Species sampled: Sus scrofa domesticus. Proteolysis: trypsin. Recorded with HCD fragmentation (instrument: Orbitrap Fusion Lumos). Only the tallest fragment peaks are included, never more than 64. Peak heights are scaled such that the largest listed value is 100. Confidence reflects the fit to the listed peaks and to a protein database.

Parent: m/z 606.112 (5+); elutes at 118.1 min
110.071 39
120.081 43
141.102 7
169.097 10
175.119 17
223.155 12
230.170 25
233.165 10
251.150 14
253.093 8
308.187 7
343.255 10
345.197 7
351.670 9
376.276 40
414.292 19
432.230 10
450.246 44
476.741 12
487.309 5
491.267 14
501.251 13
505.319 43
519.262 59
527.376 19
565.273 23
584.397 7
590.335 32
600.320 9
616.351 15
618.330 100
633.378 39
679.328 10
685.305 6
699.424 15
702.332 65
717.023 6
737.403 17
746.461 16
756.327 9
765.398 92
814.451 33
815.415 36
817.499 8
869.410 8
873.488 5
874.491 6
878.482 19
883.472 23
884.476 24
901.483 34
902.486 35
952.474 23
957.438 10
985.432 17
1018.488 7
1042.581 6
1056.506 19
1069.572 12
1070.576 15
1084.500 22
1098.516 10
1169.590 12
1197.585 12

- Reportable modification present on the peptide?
  Yes. The peptide carries the following: a TMT 6/10/11-plex tag on the N-terminus.

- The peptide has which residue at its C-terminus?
  The residue is arginine (R).

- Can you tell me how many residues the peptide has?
  25 residues.

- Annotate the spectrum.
  175.12 y1
450.25 y3
565.27 y4
702.33 y5
351.67 y5(2+)
815.42 y6
952.47 y7
476.74 y7(2+)
1018.49 y18(2+)
679.33 y18(3+)
717.02 y19(3+)
345.20 b1
432.23 b2
519.26 b3
618.33 b4
765.40 b5
878.48 b6
685.31 y5-17
501.25 b3-18
600.32 b4-18
491.27 a3
590.34 a4
737.40 a5
223.16 internal HL-28
251.15 internal HL
253.09 internal HD
110.07 immonium H
120.08 immonium F
230.17 cleaved tag

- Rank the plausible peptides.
  [TMT6plex]-DSSVFILGNTDRPDASAVHLHDFQR, probability 99%

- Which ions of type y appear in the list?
  y1, y3, y4, y5, y6, y7, y18 and y19.

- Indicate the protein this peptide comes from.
  1-phosphatidylinositol 4,5-bisphosphate phosphodiesterase gamma (PLCG2, A0A8D1E3N6), residues 224 to 248 (other genes whose proteins hold it: 2).

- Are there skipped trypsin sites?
  The peptide contains none.

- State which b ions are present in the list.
  b1, b2, b3, b4, b5 and b6.